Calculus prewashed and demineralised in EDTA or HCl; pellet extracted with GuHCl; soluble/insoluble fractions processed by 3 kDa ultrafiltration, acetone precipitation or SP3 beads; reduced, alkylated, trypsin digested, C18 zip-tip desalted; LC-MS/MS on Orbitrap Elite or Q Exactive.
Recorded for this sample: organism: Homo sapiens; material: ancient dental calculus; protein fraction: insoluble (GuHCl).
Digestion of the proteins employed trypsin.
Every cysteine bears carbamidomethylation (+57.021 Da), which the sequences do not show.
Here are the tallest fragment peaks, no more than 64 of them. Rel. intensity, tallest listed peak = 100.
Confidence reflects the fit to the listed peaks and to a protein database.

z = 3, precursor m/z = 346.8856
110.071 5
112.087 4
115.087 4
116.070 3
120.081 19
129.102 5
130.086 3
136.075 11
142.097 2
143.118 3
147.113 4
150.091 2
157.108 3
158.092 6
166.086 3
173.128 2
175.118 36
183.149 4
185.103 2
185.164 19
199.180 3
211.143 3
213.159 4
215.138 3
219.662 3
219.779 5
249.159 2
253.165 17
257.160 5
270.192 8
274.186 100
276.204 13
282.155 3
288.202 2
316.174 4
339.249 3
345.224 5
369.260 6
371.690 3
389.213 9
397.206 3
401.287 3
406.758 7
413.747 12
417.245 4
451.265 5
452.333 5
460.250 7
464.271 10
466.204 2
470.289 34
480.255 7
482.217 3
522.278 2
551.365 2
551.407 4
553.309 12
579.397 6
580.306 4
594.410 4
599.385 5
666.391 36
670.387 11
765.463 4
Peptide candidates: {"VLRPLADVR": 0.99}
Mods: none
Precursor error: +0.4 ppm
Backbone bonds with an ion: 7 of 8
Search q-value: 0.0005
Measured neutral mass: 1037.635 Da
Annotated peaks: 112.087: R-NH3 immonium; 157.108: y1-H2O; 158.092: y1-NH3; 175.118: y1; 183.149: internal PL-CO; 185.164: a2; 211.143: internal PL; 213.159: b2; 257.160: y2-NH3; 270.192: internal LR; 274.186: y2; 369.260: b3; 389.213: y3; 397.206: internal PLAD; 413.747: y7++; 460.250: y4; 470.289: y8++; 579.397: b5; 670.387: y6; 765.463: b7